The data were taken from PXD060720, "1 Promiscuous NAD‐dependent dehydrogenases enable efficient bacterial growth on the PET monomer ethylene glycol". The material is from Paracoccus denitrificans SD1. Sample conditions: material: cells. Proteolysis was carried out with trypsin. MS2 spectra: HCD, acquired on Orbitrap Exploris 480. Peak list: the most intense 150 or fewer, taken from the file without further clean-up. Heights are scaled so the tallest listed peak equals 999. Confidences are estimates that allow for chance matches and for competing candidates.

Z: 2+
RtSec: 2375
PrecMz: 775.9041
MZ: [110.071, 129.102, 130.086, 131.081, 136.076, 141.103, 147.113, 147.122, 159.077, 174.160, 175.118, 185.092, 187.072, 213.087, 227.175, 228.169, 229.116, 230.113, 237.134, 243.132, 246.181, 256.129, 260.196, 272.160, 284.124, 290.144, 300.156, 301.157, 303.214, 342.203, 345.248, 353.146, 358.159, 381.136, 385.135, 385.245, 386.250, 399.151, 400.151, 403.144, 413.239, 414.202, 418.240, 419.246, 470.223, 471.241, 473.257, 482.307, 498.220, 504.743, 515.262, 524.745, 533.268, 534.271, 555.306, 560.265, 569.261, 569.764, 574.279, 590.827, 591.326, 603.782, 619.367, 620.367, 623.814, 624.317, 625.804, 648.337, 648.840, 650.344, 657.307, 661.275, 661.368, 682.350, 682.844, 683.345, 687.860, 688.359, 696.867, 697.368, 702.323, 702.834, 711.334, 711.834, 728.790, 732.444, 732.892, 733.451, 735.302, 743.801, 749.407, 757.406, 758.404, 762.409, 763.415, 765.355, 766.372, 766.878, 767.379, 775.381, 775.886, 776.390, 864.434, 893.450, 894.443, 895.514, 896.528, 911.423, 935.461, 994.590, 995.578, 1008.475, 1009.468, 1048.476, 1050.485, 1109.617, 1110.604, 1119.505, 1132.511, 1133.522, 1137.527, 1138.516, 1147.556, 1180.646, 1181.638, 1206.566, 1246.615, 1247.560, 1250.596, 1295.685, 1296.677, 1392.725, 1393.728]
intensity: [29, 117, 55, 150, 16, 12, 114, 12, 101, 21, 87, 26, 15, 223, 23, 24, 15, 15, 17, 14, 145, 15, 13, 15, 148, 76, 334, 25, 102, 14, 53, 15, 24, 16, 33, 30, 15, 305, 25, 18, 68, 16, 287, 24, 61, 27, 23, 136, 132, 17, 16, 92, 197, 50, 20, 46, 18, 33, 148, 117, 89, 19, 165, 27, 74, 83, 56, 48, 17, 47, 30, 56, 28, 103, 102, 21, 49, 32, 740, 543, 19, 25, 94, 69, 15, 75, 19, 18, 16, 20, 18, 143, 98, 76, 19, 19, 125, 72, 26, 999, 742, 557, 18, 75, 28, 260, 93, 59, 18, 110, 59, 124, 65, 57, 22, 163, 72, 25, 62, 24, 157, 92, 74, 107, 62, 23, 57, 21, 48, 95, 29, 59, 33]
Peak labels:
147.113: y1 +K
246.181: y2 +V
345.248: y3 +V
482.307: y4 +H
619.367: y5 +H
732.444: y6 +L
895.514: y7 +Y
994.590: y8 +V
1109.617: y9 +D
555.306: y9^2
1180.646: y10 +A
590.827: y10^2
1295.685: y11 +D
648.337: y11^2
1392.725: y12 +P
696.867: y12^2
159.077: b2 +SA
256.129: b3 +P
1206.566: b11
603.782: b11^2
129.102: y1-H2O
130.086: y1-NH3
228.169: y2-H2O
687.860: y12-H2O^2
353.146: b4-H2O
131.081: a2
284.124: internal APD
399.151: internal PDAD
498.220: internal PDADV
110.071: imm(H)
136.076: imm(Y)
400.151: internal PDAD+i
591.326: y10^2+i
620.367: y5+i
648.840: y11^2+i
688.359: y12-H2O^2+i
697.368: y12^2+i
733.451: y6+i
1393.728: y12+i
Match: SAPDADVYLHHVVK
Probability correct: 0.99
Elemental formula: C70H107N19O21
Error: +3.1 ppm
Matched intensity: 37%
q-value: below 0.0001
Neutral mass: 1549.794 Da